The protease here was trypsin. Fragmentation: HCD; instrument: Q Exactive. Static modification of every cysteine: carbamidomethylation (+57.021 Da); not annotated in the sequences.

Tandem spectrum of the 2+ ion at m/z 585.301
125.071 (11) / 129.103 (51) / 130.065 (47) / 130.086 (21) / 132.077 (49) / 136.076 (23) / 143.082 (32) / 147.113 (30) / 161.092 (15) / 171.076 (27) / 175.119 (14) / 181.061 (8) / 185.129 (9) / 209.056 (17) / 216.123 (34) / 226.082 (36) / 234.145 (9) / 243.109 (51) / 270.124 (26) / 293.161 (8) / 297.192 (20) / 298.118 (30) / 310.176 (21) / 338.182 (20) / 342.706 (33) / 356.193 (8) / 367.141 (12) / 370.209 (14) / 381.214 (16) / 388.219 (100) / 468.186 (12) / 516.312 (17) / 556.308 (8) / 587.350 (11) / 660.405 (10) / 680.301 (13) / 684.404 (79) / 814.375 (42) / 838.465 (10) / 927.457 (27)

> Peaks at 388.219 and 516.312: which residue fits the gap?
Here the gap is 128.093, a match for lysine (K) with its residue mass of 128.095.

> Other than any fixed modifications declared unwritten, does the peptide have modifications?
Yes, this peptide carries cyclisation to pyroglutamate on the N-terminus.

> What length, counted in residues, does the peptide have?
11 residues.

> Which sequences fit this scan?
1. (pyro)-QWSTPAKPGSK 99%

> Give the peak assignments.
y1 (147.113) | y2 (234.145) | y4 (388.219) | y5 (516.312) | y6 (587.350) | y7 (684.404) | y7^2 (342.706) | b2 (298.118) | y1-H2O (129.103) | y1-NH3 (130.086) | y4-H2O (370.209) | b3-H2O (367.141) | b4-H2O (468.186) | a2 (270.124) | int PAK (297.192)

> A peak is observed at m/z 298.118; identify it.
m/z 298.118 is labelled b2, which refers to the first 2 residues (QW), charge 1+.

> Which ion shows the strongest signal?
m/z 388.219 is labelled y4, which refers to the last 4 residues (PGSK), charge 1+.

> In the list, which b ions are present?
b2.